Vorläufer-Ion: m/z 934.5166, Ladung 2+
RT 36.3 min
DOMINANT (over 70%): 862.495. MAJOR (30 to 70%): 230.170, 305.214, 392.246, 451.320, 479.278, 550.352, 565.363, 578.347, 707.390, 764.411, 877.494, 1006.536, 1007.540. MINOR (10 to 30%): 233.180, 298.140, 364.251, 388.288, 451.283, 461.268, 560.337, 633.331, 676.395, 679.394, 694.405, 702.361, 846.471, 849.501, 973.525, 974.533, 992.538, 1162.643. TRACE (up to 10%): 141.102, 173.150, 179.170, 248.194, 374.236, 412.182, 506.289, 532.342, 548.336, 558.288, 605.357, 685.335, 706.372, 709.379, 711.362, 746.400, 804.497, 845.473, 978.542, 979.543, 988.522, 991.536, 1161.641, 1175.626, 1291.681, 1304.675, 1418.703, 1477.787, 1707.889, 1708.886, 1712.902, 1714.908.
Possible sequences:
  [TMTpro]-SSVEGLEPAENK[TMTpro]: 0.99
Mods: a TMTpro tag on the N-terminus and a TMTpro tag on K12
Elemental formula: C68[13C]14H136N16[15N]4O28
Cleavages seen: 10 of 11
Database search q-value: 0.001
Observed mass: 1867.019 Da
Stretches of unproven order: P8-A9
Assignments:
m/z 451.320: y1
m/z 565.363: y2
m/z 694.405: y3
m/z 862.495: y5
m/z 991.536: y6
m/z 1161.641: y8
m/z 392.246: b1
m/z 479.278: b2
m/z 578.347: b3
m/z 707.390: b4
m/z 764.411: b5
m/z 877.494: b6
m/z 1006.536: b7
m/z 548.336: y2-NH3
m/z 676.395: y3-H2O
m/z 845.473: y5-NH3
m/z 973.525: y6-H2O
m/z 461.268: b2-H2O
m/z 560.337: b3-H2O
m/z 746.400: b5-H2O
m/z 988.522: b7-H2O
m/z 364.251: a1
m/z 451.283: a2
m/z 550.352: a3
m/z 679.394: a4
m/z 849.501: a6
m/z 978.542: a7
m/z 298.140: int(EPA)
m/z 412.182: int(PAEN)
m/z 305.214: intact tag
m/z 974.533: y6-H2O M+1

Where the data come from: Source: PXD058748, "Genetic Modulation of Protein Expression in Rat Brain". The sample was taken from Rattus norvegicus. Sample details: material: whole brain. The peptides result from digestion with trypsin. Setup: Orbitrap Fusion, HCD.